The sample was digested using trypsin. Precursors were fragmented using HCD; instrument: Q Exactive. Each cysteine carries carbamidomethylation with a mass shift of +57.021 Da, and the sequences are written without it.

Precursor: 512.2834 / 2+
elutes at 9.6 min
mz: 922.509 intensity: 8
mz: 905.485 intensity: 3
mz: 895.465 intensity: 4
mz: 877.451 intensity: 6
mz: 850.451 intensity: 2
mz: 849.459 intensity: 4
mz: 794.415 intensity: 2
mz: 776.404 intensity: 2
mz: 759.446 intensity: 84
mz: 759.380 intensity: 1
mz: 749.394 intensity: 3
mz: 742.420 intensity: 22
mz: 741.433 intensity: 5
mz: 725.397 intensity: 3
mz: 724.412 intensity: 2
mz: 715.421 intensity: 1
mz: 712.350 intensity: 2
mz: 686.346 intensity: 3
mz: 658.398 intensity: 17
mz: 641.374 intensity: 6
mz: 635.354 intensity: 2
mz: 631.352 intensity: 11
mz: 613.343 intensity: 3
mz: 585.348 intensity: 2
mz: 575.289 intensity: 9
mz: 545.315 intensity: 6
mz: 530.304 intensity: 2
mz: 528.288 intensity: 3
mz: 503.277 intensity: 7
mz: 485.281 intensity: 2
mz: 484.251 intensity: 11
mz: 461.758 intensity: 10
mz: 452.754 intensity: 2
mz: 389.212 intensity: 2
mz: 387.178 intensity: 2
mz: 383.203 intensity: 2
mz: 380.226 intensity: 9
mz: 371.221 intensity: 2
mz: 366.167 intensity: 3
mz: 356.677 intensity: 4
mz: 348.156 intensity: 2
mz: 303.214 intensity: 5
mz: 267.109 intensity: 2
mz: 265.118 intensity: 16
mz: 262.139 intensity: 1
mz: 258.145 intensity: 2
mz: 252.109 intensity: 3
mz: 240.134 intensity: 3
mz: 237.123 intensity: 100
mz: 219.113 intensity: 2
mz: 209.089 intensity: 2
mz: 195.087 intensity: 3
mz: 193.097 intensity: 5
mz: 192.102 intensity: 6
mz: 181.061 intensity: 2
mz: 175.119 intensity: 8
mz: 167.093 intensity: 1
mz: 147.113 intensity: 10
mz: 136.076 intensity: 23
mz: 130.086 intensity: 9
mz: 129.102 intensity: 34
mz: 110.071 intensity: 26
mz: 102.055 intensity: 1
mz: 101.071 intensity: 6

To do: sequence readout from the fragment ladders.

The 2+ precursor at m/z 512.2834 corresponds to a neutral mass of 1022.552 Da.

Beginning at water plus a proton (19.018), read the y ions from the C-terminus:
y1 147.113: +128.095 = K
y3 389.212: +242.099 = possibly N + Q (order not shown)
y4 545.315: +156.103 = R
y5 658.398: +113.083 = L/I
y6 759.446: +101.048 = T
y7 922.509: +163.063 = Y
From the end of the y ladder to the whole peptide (MH+): 101.05 = T

The b series is read from the N-terminus and starts from a proton (1.007):
b2 265.118: +264.111 = possibly T + Y (order not shown)
b3 366.167: +101.049 = T
b5 635.354: +269.187 = possibly L/I + R (order not shown)
b6 749.394: +114.040 = N
b7 877.451: +128.057 = Q
The last b ion falls 128.10 short of MH+ minus water, which corresponds to K

This spectrum was matched to TYTLRNQK, which has a computed mass of 1022.551 Da. The masses do not tell L from I, so that choice is not read from the ladders.

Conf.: 0.99
Peaks accounted for: a2 at 237.12; y6 at 759.45; y1-H2O at 129.10; imm Y at 136.08; y6-NH3 at 742.42; y5 at 658.40; b2 at 265.12; y1 at 147.11; y7 2+ at 461.76; y6 2+ at 380.23; y1-NH3 at 130.09; y7 at 922.51; p-H2O 2+ at 503.28; y4 at 545.32; imm Q at 101.07; y5-NH3 at 641.37; b7 at 877.45; y6-H2O at 741.43; a7 at 849.46; b6 at 749.39; y4-NH3 at 528.29; b3 at 366.17; y7-NH3 at 905.49; y6-H2O 2+ at 371.22; y2-NH3 at 258.15; b3-H2O at 348.16; int TLRN at 485.28; b5 at 635.35; y7-H2O 2+ at 452.75; y3 at 389.21